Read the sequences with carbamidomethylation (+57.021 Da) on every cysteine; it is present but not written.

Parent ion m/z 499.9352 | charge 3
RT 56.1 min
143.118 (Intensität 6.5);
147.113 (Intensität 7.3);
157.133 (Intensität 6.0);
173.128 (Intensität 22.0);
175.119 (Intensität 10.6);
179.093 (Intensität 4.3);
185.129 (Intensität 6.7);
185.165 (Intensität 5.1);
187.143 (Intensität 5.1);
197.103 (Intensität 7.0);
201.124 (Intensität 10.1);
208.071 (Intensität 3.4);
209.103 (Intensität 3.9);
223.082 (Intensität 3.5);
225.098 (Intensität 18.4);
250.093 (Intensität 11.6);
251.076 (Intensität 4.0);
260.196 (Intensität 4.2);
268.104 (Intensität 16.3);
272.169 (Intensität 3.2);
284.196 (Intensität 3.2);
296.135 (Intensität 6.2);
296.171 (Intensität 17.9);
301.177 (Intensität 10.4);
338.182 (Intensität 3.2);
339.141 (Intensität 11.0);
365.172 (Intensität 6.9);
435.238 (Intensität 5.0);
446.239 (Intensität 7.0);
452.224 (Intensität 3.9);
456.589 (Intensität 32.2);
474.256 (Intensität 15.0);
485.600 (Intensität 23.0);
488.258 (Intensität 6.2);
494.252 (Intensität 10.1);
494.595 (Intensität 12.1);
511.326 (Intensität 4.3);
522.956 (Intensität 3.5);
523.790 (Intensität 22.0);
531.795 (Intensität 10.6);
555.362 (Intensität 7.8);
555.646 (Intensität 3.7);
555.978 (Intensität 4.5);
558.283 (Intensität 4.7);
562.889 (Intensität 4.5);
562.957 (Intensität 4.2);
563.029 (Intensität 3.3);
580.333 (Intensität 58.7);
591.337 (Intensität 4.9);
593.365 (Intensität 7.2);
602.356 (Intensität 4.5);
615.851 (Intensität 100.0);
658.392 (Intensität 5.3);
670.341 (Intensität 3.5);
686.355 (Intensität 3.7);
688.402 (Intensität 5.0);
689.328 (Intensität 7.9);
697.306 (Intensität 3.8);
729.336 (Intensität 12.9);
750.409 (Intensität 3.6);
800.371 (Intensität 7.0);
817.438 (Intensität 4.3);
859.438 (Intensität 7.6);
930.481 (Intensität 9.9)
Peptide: (carb)-SHALVAGIDRYPR
Certainty: 0.99
Modified residues: carbamylation on the N-terminus
Calculated mass: 1496.7848 Da
Precursor error: -0.7 ppm
Share of listed intensity explained: 53%
Protein: Large ribosomal subunit protein eL27 (RPL27, P61353)
Residues: 39-51
Observed mass: 1496.784 Da
Order taken from the database: A6-D9
Ions assigned: 157.133 int(AL-CO), 175.119 y1, 185.129 int(AL), 209.103 int(HA), 250.093 b2-H2O, 268.104 b2, 272.169 y2, 284.196 int(ALV), 296.171 y4^2, 339.141 b3, 435.238 y3, 452.224 b4, 456.589 y12^3, 474.256 y8^2, 523.790 y9^2, 580.333 y10^2, 591.337 y4, 615.851 y11^2, 859.438 y7-NH3, 930.481 y8-NH3

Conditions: Species of origin: Homo sapiens. The sample: strain: NB4; material: cells; medium: RPMI-1640; method: label-free nanoLC-MS/MS, Q Exactive, Top10 HCD. Fragmentation was carried out by HCD.